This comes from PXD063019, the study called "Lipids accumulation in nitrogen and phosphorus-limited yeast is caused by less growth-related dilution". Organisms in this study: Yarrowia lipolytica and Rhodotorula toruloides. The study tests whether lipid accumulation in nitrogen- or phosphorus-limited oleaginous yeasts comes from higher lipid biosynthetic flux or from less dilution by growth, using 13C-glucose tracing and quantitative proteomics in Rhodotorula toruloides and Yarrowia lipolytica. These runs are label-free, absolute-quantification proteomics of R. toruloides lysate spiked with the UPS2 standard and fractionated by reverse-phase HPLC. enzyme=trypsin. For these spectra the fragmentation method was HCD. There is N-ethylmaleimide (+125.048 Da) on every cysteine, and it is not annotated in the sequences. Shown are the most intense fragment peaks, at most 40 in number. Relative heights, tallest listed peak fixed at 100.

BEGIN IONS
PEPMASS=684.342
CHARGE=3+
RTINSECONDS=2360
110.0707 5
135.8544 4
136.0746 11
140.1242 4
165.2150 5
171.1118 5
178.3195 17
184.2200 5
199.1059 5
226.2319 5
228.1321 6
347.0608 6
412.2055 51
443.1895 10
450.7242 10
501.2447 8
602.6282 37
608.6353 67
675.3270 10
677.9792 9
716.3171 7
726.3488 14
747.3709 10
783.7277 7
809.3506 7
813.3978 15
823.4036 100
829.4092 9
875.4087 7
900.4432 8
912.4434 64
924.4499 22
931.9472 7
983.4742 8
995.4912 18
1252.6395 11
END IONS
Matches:
1. GGLPTSQSASGLATPTESHPR	90%
Chemical formula: C85H139N27O32; Matched intensity: 64%; Bond coverage: 7 of 20; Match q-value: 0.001; Measured neutral mass: 2050.004 Da
Peak labels: 726.3488 y6 | 823.4036 y7 | 412.2055 y7(2+) | 924.4499 y8 | 995.4912 y9 | 1252.6395 y12 | 813.3978 y16(2+) | 912.4434 y18(2+) | 608.6353 y18(3+) | 228.1321 b3 | 171.1118 int. GL | 199.1059 int. PT | 110.0707 Imm-H